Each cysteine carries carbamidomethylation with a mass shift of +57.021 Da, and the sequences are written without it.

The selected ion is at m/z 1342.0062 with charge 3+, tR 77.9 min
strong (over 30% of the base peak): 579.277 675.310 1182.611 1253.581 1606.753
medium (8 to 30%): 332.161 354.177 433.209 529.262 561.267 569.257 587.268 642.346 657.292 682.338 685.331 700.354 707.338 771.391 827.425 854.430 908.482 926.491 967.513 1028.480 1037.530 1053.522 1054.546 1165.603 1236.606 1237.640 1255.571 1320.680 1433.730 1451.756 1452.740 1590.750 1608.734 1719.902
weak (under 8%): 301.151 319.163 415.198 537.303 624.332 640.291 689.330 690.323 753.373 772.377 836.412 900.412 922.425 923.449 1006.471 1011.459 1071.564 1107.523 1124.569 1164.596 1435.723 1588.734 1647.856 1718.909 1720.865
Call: LSQAELGQVQQPTAPVAPATTSELPQQPAYSQQPYATQ (90%)
Mods: none
Chemical formula: C176H275N47O61
Monoisotopic mass: 4022.9862 Da
Precursor error: +2.6 ppm
Intensity explained: 66%
Protein: MARVEL domain-containing protein (SMACR_03005, A0A8S8ZMC2)
Measured neutral mass: 4022.997 Da
Order not fixed by the main ion series: L1-E5, G7-Q8, P12-A14, P15-V16, P18-L24, P25-Q27, P28-Y30, S31-Q32, P34-Y35, A36-Q38
Fragment matches:
y3-H2O+	301.151
y3+	319.163
int. PAY	332.161
int. QQP	354.177
int. PYAT	433.209
b5+	529.262
int. PTAPVA	537.303
y5-H2O+	561.267
y5+	579.277
int. PATTSE	587.268
b6-H2O+	624.332
b6+	642.346
int. PAYSQQ	675.310
b7-NH3+	682.338
int. PQQPAY	685.331
y6-H2O+	689.330
y6+	707.338
b8+	827.425
b9-H2O+	908.482
y8+	922.425
b9+	926.491
b10-NH3+	1037.530
b10+	1054.546
b11-H2O+	1164.596
b11+	1182.611
y11+	1253.581
b14-H2O+	1433.730
b14+	1451.756
y14-H2O+	1588.734
y14+	1606.753
b16+	1647.856
b17+	1718.909
b17+ M+1	1719.902

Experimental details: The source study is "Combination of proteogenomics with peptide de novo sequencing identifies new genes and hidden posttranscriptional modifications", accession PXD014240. organism=Sordaria macrospora. Sample conditions: strain: R19027 (wild type); genotype: wild type; genome: PRJNA391581; material: mycelium; time: 7 days; medium: BMM liquid medium; method: trypsin digestion, pH 8. The enzyme used for digestion was trypsin.